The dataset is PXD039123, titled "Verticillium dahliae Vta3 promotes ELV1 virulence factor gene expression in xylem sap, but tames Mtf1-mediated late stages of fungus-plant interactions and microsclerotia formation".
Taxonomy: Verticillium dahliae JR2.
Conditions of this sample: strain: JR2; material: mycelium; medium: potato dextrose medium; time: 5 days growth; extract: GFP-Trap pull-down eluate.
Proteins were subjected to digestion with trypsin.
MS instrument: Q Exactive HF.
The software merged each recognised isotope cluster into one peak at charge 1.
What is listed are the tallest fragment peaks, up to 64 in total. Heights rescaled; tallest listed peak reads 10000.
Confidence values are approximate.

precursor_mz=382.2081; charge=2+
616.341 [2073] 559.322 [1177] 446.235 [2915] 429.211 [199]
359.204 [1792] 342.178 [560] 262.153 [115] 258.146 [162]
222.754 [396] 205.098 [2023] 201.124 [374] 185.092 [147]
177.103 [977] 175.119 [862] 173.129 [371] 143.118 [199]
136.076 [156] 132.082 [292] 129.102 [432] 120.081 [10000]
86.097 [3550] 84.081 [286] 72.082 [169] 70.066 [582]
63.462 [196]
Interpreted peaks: {"175.119": "y1 +R", "262.153": "y2 +S", "359.204": "y3 +P", "446.235": "y4 +S", "559.322": "y5 +L", "616.341": "y6 +G", "205.098": "b2 +FG", "342.178": "y3-NH3", "429.211": "y4-NH3", "177.103": "a2", "173.129": "LS-CO internal", "185.092": "SP internal", "201.124": "LS internal", "258.146": "GLS internal", "70.066": "Imm-P", "86.097": "Imm-L/I", "120.081": "Imm-F"}
Peptide: FGLSPSR
Assignment confidence: confident, 99%
PTMs: none
Theoretical neutral mass: 762.4024 Da
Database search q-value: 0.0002
From protein: Cell division control protein 48 (BJF96_g9658, A0A2J8CQ02)
Position in protein: 522-528
Observed mass: 762.402 Da
Residues whose order the peaks leave open: none